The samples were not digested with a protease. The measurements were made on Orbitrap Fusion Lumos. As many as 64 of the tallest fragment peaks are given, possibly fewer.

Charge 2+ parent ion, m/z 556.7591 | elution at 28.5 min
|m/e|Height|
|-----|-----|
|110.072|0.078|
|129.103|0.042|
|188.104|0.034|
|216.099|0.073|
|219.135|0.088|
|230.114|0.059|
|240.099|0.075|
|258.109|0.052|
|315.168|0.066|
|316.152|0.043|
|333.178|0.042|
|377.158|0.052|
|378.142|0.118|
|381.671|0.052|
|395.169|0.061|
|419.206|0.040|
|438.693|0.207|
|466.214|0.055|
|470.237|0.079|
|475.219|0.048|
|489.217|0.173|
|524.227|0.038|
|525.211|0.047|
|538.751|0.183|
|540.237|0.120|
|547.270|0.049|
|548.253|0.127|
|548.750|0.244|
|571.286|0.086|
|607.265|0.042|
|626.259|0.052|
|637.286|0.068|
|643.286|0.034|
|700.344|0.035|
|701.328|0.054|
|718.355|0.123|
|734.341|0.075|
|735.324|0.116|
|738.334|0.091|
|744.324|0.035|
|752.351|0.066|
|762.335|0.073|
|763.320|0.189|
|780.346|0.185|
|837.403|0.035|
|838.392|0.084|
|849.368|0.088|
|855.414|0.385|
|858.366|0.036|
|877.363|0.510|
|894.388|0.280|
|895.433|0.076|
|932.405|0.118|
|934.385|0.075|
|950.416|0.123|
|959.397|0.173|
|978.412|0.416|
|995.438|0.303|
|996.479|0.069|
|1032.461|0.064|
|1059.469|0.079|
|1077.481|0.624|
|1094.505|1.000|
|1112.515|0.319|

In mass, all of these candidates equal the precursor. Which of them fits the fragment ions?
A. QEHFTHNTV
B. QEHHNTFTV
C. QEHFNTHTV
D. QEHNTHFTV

Choice A, QEHFTHNTV. Matching the b and y ions to the spectrum gives 12 for A, 7 for B, 8 for C and 7 for D.

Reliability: 99%
Fragment assignments:
110.072	imm(H)
188.104	int(NT-CO)
216.099	int(NT)
219.135	y2
230.114	a2
240.099	b2-H2O
258.109	b2
315.168	y3-H2O
316.152	y3-NH3
333.178	y3
377.158	b3-H2O
378.142	b3-NH3
381.671	b6-H2O²⁺
395.169	b3
419.206	y7-H2O²⁺
438.693	b7-H2O²⁺
470.237	y4
489.217	b8-H2O²⁺
524.227	b4-H2O
525.211	b4-NH3
548.253	precursor-NH3²⁺
571.286	y5
626.259	b5-NH3
643.286	b5
700.344	y6-H2O
701.328	y6-NH3
718.355	y6
752.351	a6
762.335	b6-H2O
763.320	b6-NH3
780.346	b6
837.403	y7-H2O
838.392	y7-NH3
855.414	y7
877.363	b7-NH3
894.388	b7
978.412	b8-NH3
995.438	b8
1112.515	precursor